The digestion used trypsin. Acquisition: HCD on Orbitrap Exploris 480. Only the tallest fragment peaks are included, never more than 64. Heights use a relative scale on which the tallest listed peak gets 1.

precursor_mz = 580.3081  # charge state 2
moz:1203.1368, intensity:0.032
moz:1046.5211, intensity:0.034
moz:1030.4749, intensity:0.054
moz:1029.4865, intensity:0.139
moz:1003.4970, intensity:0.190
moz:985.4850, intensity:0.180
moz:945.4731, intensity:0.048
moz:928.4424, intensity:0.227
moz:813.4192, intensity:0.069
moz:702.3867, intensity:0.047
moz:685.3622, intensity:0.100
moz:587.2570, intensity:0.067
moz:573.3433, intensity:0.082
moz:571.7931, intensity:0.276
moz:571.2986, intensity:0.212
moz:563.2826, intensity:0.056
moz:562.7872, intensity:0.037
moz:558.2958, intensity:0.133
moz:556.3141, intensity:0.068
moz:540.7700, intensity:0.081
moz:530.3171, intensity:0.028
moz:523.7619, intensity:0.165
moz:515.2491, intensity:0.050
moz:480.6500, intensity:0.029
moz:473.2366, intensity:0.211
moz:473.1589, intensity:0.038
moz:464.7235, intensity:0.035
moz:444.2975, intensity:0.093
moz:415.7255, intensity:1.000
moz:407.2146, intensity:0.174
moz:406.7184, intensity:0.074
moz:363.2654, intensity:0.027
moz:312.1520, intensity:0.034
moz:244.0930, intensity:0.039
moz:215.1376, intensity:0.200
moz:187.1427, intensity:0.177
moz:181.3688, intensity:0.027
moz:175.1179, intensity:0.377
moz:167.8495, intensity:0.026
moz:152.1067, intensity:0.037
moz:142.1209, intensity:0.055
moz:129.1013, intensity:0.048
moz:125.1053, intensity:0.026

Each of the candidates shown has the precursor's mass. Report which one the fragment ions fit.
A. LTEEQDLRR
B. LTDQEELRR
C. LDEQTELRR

Option B: LTDQEELRR.

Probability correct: 0.99
Fragment ions:
| m/z | ion |
|---|---|
| 175.12 | y1 |
| 444.30 | y3 |
| 573.34 | y4 |
| 702.39 | y5 |
| 415.73 | y6^2 |
| 945.47 | y7 |
| 473.24 | y7^2 |
| 1046.52 | y8 |
| 523.76 | y8^2 |
| 215.14 | b2 |
| 587.26 | b5 |
| 985.49 | b8 |
| 556.31 | y4-NH3 |
| 685.36 | y5-NH3 |
| 813.42 | y6-NH3 |
| 406.72 | y6-H2O^2 |
| 407.21 | y6-NH3^2 |
| 928.44 | y7-NH3 |
| 464.72 | y7-NH3^2 |
| 1029.49 | y8-NH3 |
| 515.25 | y8-NH3^2 |
| 312.15 | b3-H2O |
| 187.14 | a2 |
| 571.30 | p-H2O^2 |
| 571.79 | p-NH3^2 |
| 244.09 | internal DQ |